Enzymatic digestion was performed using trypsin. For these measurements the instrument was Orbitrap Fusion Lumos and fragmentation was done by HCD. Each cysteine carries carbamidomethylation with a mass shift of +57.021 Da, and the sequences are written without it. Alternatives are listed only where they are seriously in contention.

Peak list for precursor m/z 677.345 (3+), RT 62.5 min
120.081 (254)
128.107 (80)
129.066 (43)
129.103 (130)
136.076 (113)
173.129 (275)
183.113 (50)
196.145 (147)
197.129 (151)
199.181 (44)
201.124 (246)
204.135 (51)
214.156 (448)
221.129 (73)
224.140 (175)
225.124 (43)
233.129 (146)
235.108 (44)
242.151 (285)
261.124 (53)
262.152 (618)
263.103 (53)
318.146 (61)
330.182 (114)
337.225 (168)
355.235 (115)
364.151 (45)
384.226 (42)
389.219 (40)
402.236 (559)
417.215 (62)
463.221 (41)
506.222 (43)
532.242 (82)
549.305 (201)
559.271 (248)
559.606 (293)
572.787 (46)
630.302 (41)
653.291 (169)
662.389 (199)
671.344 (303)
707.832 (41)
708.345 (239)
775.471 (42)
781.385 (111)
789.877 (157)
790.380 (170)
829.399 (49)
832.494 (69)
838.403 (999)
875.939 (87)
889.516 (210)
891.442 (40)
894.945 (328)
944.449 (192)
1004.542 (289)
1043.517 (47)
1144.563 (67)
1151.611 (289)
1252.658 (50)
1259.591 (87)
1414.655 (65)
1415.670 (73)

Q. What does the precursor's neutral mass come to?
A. Neutral mass: 2029.013 Da; formula: (m/z − 1.00728) × 3.

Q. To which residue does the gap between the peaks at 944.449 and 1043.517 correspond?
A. Subtraction gives 99.068, which matches the residue mass of valine (V) (99.068).

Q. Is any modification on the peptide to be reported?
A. Negative.

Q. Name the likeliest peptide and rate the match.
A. QILPYGVDTVYKFEDSR
ID confidence: 99%
Other contenders: -

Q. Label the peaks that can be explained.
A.
* 120.081 = immonium F
* 136.076 = immonium Y
* 214.156 = a2
* 224.140 = b2-H2O
* 225.124 = b2-NH3
* 233.129 = internal PY-CO
* 242.151 = b2
* 261.124 = internal PY
* 262.152 = y2
* 318.146 = y5-H2O^2+
* 337.225 = b3-H2O
* 355.235 = b3
* 417.215 = internal PYGV
* 506.222 = y4
* 532.242 = internal PYGVD
* 559.271 = y14^3+
* 559.606 = y14^3+ M+1
* 572.787 = y9^2+
* 630.302 = y10^2+
* 653.291 = y5
* 671.344 = parent-H2O^3+
* 708.345 = y12^2+
* 781.385 = y6
* 789.877 = y13^2+
* 790.380 = y13^2+ M+1
* 829.399 = y14-H2O^2+
* 838.403 = y14^2+
* 875.939 = b15-H2O^2+
* 894.945 = y15^2+
* 944.449 = y7
* 1043.517 = y8
* 1144.563 = y9
* 1259.591 = y10
Probably mixed in: VTFDGGILFPTGK (2+), giving b2 201.124, y2 204.135, y4 402.236, b4 463.221, y5 549.305, y6 662.389, y7 775.471, y8 832.494, y9 889.516, y10 1004.542, y11 1151.611, y12 1252.658